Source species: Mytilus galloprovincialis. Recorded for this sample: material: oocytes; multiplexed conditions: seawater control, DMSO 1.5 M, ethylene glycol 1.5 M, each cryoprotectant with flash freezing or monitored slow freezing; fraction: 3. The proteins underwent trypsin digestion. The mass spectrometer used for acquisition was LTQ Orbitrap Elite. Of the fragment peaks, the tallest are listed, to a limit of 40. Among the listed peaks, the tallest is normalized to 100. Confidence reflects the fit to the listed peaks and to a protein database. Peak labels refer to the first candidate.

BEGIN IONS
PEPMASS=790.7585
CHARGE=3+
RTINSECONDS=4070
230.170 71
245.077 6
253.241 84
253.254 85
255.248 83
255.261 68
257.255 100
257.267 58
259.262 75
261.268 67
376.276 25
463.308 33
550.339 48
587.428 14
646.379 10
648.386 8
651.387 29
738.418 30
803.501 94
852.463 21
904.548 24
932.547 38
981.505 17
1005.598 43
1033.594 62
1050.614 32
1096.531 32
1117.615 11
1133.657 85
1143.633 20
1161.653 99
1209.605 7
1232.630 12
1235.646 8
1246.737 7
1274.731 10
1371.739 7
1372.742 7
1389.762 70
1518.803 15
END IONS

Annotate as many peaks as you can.
y1 +K(+229.16) = 376.276, y2 +S = 463.308, y3 +S = 550.339, y4 +T = 651.387, y5 +S = 738.418, y6 +N = 852.463, y7 +E = 981.505, y8 +D = 1096.531, y9 +I = 1209.605, b1 +(+229.16)-K(+229.16) = 587.428, b3 +TD = 803.501, b4 +E = 932.547, b5 +T = 1033.594, b6 +Q = 1161.653, b7 +I = 1274.731, b8 +D = 1389.762, b9 +E = 1518.803, b6-H2O = 1143.633, b8-NH3 = 1372.742, a4 = 904.548, a5 = 1005.598, a6 = 1133.657, a7 = 1246.737, internal DE = 245.077, whole tag = 230.170

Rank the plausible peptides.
{"(+229.16)-K(+229.16)TDETQIDENSTSSK(+229.16)": "near certain, 99%"}

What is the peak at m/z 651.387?
The m/z 651.387 peak is y4, meaning the last 4 residues (TSSK), charge 1+.

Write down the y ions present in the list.
y1, y2, y3, y4, y5, y6, y7, y8 and y9.

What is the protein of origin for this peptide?
Uncharacterized protein (MGAL_10B013729, A0A8B6ET54), residues 54 to 68.